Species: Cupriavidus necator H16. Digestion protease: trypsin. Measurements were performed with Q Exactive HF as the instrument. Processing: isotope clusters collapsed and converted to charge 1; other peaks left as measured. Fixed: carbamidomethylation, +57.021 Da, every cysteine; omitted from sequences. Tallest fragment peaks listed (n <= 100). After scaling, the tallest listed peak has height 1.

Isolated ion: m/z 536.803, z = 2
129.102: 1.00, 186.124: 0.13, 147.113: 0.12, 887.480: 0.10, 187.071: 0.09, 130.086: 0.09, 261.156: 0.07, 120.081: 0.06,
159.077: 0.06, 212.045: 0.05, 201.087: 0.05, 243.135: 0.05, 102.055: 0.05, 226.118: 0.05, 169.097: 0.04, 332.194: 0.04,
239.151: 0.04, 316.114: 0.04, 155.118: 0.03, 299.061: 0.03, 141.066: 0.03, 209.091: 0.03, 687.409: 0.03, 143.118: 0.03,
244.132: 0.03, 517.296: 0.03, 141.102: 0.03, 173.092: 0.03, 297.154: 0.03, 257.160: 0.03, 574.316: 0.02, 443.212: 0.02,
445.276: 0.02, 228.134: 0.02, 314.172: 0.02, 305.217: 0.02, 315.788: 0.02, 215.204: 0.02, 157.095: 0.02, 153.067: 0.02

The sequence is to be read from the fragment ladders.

The 2+ precursor at m/z 536.803 corresponds to a neutral mass of 1071.591 Da.

y ions in order from the C-terminus, measured from water plus a proton (19.018):
y1 147.113: +128.095 = K
y2 261.156: +114.043 = N
y3 332.194: +71.038 = A
y4 445.276: +113.082 = L/I
y5 574.316: +129.040 = E
y6 687.409: +113.093 = L/I
y8 887.480: +200.071 = maybe A + E; order not shown
MH+ - last y ion: 185.12 = maybe G + K; order not shown

For the b series, read from the N-terminus and start from a proton (1.007):
b2 186.124: +185.117 = maybe G + K; order not shown
b3 257.160: +71.036 = A

b 257.160 plus y 687.409 differs from the neutral mass plus two protons by 129.04 = E

Together the steps give [185.117]AELELANK, with each open stretch written as its mass. Each L may be isoleucine.

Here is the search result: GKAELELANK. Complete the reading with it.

The gap of 185.117 is GK, calculated 185.116.
The peptide's calculated mass is 1071.592 Da.

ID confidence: firm, 99%
Fragment assignments:
y1: 147.113
y2: 261.156
y3: 332.194
y4: 445.276
y5: 574.316
y6: 687.409
y8: 887.480
b2: 186.124
b3: 257.160
y1-H2O: 129.102
y1-NH3: 130.086
y2-NH3: 244.132
b2-NH3: 169.097
b3-H2O: 239.151
int(AEL): 314.172
int(AELE): 443.212
imm(E): 102.055